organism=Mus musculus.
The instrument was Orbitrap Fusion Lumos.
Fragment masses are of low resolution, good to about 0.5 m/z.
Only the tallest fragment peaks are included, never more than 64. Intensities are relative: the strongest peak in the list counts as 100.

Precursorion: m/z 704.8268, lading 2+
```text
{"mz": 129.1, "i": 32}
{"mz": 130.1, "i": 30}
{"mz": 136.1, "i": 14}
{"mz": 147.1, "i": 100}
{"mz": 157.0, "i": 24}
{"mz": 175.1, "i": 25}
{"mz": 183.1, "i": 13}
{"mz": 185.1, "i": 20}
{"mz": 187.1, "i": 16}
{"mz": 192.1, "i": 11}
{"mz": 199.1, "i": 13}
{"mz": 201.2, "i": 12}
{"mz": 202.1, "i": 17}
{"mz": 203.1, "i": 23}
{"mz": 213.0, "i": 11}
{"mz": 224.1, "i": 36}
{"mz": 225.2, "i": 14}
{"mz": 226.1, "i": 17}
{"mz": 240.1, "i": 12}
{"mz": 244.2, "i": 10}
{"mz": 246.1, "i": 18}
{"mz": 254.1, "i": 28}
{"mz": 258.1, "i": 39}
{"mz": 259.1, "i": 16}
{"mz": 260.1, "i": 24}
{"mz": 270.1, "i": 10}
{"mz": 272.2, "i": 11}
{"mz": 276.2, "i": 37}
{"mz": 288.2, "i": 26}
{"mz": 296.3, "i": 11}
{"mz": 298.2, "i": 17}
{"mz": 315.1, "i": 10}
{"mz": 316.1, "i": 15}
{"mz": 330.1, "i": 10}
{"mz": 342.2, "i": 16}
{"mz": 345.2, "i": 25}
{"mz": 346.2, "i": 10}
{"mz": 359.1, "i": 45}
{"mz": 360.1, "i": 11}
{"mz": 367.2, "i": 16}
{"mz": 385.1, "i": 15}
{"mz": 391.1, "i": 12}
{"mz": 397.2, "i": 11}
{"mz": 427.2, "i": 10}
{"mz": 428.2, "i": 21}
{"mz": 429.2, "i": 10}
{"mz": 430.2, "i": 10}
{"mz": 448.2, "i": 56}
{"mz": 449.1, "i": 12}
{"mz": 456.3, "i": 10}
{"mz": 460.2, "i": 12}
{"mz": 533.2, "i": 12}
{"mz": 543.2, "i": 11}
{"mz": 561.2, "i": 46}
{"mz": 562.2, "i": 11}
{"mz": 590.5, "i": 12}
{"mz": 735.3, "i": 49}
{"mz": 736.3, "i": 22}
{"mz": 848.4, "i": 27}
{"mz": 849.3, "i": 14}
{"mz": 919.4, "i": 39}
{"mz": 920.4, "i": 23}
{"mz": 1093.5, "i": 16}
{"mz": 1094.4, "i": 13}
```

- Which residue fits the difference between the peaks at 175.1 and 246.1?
  The spacing comes out at 71.0. That corresponds to alanine (A), residue mass 71.0.

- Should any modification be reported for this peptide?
  Yes, the following: phosphorylation on S4.

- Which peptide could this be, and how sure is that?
  #1 QPPS[+79.9663]ASTCTPLAR	95%

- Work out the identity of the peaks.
  157.0	y1-H2O
175.1	y1
226.1	b2
246.1	y2
359.1	y3
360.1	y3 isotope
456.3	y4
460.2	y9++
533.2	a5
543.2	b5-H2O or y11-H3PO4++
561.2	b5
562.2	b5 isotope
848.4	y8
849.3	y8 isotope
919.4	y9
920.4	y9 isotope

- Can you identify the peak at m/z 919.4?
  The signal at m/z 919.4 corresponds to y9, namely the last 9 residues (ASTCTPLAR), charge 1+.